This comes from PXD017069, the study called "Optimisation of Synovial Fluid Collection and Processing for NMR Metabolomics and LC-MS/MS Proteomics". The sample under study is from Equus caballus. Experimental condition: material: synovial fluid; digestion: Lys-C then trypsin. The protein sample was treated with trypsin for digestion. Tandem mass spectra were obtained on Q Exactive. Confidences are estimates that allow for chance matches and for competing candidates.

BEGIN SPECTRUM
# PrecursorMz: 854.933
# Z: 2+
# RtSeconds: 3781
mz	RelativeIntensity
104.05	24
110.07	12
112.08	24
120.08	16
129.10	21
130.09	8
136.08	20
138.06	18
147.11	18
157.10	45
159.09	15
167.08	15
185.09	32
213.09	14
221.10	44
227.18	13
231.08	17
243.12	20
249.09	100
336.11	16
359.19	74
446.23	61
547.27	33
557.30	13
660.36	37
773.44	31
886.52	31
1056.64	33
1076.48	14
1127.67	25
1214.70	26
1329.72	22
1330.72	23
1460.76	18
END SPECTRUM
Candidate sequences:
1. M[Oxidation]TMDSAGLLLLTSPDK	confident, 99%
Modified residues: oxidation on M1; Intensity explained: 76%; Bond coverage: 12 of 15; Protein match: Inter-alpha-trypsin inhibitor heavy chain 4 (ITIH4, A0A3Q2H3F6); Location: 881-896; Taxon: Equus caballus; Observed mass: 1707.851 Da; Order not shown by the fragments: M1-T2, G7-L8, P14-D15
Peak identities: y1 at 147.11, y3 at 359.19, y4 at 446.23, y5 at 547.27, y6 at 660.36, y7 at 773.44, y8 at 886.52, y10 at 1056.64, y11 at 1127.67, y12 at 1214.70, y13 at 1329.72, y14 at 1460.76, b2 at 249.09, y1-H2O at 129.10, y1-NH3 at 130.09, b2-CH4SO at 185.09, b2-H2O at 231.08, a2 at 221.10, internal-PD at 213.09, internal-LL at 227.18, immonium M at 104.05, y13 isotope at 1330.72